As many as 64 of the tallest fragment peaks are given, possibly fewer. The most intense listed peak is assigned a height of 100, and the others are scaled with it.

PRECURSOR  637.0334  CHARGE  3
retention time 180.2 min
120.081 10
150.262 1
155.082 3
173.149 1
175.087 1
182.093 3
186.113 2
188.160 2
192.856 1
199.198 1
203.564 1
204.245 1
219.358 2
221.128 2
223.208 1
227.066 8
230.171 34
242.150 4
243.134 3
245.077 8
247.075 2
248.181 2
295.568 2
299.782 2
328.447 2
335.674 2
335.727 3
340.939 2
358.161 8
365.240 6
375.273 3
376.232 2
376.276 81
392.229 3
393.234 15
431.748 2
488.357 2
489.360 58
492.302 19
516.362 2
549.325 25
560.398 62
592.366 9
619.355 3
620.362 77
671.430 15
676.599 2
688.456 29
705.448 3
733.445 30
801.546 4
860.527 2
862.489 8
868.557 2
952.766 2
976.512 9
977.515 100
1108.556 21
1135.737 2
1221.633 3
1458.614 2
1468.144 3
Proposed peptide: [TMT6plex]-YVGALEDMLQALK[TMT6plex]
Match confidence: firm, 99%
Modified residues: a TMT 6/10/11-plex tag on the N-terminus and a TMT 6/10/11-plex tag on K13
Elemental formula: C81[13C]8H147N17[15N]2O24S
Precursor mass error: -0.7 ppm
Explained intensity: 88%
Bond coverage: 12 of 12
Organism: Homo sapiens
Stretches of unproven order: none
Ion assignments: y1 at 376.276 | y2 at 489.360 | y3 at 560.398 | y4 at 688.456 | y5 at 801.546 | b1 at 393.234 | b2 at 492.302 | b3 at 549.325 | b4 at 620.362 | b5 at 733.445 | b6 at 862.489 | b7 at 977.515 | b8 at 1108.556 | b9 at 1221.633 | y4-NH3 at 671.430 | a1 at 365.240 | a4 at 592.366 | a5 at 705.448 | int(ED-H2O) at 227.066 | int(LQ) at 242.150 | int(LE) at 243.134 | int(ED) at 245.077 | int(DM) at 247.075 | int(LED) at 358.161 | intact tag at 230.171

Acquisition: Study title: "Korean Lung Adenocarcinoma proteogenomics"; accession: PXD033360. Organism of origin: Homo sapiens. Sample details: material: lung tissue; clinical group: never-smoker lung adenocarcinoma without EGFR or ALK alteration; extract: tryptic peptides, high-pH reversed-phase fraction, global proteome; fraction: 19. The digest was prepared with trypsin. The peptide ions were fragmented by HCD; the mass spectrometer was Q Exactive.